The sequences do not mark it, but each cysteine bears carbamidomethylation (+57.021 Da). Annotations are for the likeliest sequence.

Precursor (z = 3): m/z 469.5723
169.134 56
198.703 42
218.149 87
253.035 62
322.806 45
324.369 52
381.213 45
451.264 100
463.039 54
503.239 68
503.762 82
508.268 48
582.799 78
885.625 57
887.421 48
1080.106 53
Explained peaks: 218.149 (y2); 381.213 (y3); 887.421 (y7); 508.268 (y8²⁺)
Candidate peptides:
- LDYKFDLMYAK - 0.90
Molecular formula: C67H99N13O18S
Explained intensity: 23%
Bonds covered: 4 of 10
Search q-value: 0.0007
Order taken from the database: L1-Y3, F5-M8, A10-K11

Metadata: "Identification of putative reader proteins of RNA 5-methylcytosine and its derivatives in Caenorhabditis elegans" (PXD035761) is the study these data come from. In terms of species, the sample is from Caenorhabditis elegans. RNA pulldown study to find proteins that read 5-methylcytosine (m5C) and its oxidised derivatives (hm5C, hm5Cm, f5C) in C. elegans. Biotinylated RNA baits carrying modified cytosines in single-strand, double-strand and loop contexts were incubated with whole-worm lysates from gravid adults, with beads-only and unmodified-C baits as controls, in biological triplicate. Sample conditions: material: whole worm lysate, RNA bait pulldown; time: gravid adult; medium: NGM plates with E. coli HB101. Protease for the digest: trypsin. Instrument for these spectra: Q Exactive. Fragment peaks have been charge-reduced to 1+ wherever their charge could be determined.